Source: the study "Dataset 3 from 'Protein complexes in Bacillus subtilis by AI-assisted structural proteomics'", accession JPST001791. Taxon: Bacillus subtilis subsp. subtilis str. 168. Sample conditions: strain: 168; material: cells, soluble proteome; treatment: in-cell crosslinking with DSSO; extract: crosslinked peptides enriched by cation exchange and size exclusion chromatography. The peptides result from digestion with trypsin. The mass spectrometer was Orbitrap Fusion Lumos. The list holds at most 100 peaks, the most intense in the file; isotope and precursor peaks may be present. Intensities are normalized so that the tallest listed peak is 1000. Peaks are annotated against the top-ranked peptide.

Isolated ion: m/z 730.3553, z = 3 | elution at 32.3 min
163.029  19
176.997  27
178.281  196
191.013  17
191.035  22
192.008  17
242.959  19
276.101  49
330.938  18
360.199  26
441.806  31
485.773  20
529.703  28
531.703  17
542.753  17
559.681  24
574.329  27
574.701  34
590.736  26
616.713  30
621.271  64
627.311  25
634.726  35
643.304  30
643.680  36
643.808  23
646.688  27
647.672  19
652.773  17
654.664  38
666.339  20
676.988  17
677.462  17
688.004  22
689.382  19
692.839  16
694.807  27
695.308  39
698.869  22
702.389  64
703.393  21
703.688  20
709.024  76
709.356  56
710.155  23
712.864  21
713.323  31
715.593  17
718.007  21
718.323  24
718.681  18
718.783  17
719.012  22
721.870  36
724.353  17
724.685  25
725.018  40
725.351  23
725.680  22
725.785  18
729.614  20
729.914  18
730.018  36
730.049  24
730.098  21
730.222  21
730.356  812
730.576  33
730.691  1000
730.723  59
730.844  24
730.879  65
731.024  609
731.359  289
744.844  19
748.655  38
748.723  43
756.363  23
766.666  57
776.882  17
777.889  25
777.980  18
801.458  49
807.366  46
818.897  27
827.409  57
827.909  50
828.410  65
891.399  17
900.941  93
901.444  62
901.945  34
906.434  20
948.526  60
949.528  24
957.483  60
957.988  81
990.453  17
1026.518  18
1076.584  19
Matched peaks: 360.20 -> y3 | 574.33 -> y5 | 702.39 -> y6 | 801.46 -> y7 | 948.53 -> y8 | 1076.58 -> y9 | 776.88 -> y13++ | 827.41 -> y14++ | 900.94 -> y15++ | 957.48 -> y16++ | 276.10 -> b3 | 621.27 -> b11++ | 694.81 -> b12++ | 818.90 -> y14-NH3++ | 906.43 -> b16-H2O++ | 709.02 -> prec-CH4SO+++ | 724.35 -> prec-H2O+++ | 724.69 -> prec-NH3+++ | 730.36 -> prec+++ | 695.31 -> b12++ M+1 | 703.39 -> y6 M+1 | 709.36 -> prec-CH4SO+++ M+1 | 725.02 -> prec-NH3+++ M+1 | 725.35 -> prec-NH3+++ M+2 | 725.68 -> prec-NH3+++ M+3 | 730.69 -> prec+++ M+1 | 827.91 -> y14++ M+1 | 828.41 -> y14++ M+2 | 901.44 -> y15++ M+1 | 901.95 -> y15++ M+2 | 949.53 -> y8 M+1 | 957.99 -> y16++ M+1
Interpretation: GAM(ox)LFTSHDHQFVQTIANR
Reliability: 0.99
Mods: oxidation on M3
Chemical formula: C95H145N29O29S
Bond coverage: 10 of 18
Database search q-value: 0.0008
Protein: Uncharacterized ABC transporter ATP-binding protein YkpA (ykpA, O31716)
Location: 487-505
Species: Bacillus subtilis
Precursor neutral mass: 2188.044 Da
Stretches of unproven order: G1-M3, S7-H10, T15-I16, A17-R19